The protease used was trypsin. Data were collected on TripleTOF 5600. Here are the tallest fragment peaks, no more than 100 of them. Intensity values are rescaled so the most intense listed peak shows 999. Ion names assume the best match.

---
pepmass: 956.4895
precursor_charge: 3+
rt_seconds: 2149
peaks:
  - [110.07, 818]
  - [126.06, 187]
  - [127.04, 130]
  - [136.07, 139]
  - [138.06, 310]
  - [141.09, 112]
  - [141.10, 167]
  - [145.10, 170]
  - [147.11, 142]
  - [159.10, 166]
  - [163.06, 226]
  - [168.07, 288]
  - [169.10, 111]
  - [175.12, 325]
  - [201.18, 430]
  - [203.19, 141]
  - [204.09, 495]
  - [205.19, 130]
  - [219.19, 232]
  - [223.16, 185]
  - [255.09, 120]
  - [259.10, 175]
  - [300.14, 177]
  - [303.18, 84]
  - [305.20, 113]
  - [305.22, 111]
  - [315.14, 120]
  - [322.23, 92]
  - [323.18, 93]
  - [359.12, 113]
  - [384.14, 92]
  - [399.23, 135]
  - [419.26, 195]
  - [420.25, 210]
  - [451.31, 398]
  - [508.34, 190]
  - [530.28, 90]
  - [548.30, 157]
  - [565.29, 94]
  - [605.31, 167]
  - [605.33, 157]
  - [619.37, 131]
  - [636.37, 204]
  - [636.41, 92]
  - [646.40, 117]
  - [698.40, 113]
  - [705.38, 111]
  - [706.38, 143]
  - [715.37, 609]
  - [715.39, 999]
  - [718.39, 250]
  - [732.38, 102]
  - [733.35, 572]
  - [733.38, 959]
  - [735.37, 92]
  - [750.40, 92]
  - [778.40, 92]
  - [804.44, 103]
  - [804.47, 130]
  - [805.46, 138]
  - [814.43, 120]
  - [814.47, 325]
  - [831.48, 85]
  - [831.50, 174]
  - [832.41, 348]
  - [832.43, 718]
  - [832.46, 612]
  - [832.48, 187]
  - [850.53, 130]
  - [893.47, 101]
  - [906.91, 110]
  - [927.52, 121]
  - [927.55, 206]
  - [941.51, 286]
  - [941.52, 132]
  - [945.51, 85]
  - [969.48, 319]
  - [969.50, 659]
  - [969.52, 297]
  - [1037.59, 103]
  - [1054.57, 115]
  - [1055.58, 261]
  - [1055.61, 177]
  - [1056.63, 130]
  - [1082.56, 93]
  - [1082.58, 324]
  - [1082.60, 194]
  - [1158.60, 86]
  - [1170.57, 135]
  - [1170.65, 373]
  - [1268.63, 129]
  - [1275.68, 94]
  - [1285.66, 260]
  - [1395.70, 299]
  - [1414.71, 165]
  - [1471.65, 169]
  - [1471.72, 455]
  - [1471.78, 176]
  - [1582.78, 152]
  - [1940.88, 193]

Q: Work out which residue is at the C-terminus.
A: R, arginine.

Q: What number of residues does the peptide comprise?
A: Number of residues: 22.

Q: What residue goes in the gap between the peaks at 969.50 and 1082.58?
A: The match is leucine or isoleucine (L/I): gap 113.08, residue mass 113.08.

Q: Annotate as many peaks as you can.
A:
mz,ion
110.07,Imm-H
175.12,y1
300.14,PAM internal
303.18,y2
399.23,y3-NH3
419.26,b1
530.28,y4-NH3
548.30,b2
565.29,HLWQ internal
605.31,b3
715.37,b4-H2O
715.39,y6
733.38,b4
814.43,b5-H2O
814.47,y7
832.46,b5
906.91,b13 2+
927.55,y8
941.51,a6
969.50,b6
1055.61,y9
1082.58,b7
1170.65,y10
1268.63,y11-NH3
1285.66,y11
1414.71,y12
1471.72,y13
1582.78,b11
1940.88,b14

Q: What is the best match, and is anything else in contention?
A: [iTRAQ8plex]-NEGQVHLWQGEDDQLVPAMLQR - very strong

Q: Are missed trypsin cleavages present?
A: None were missed.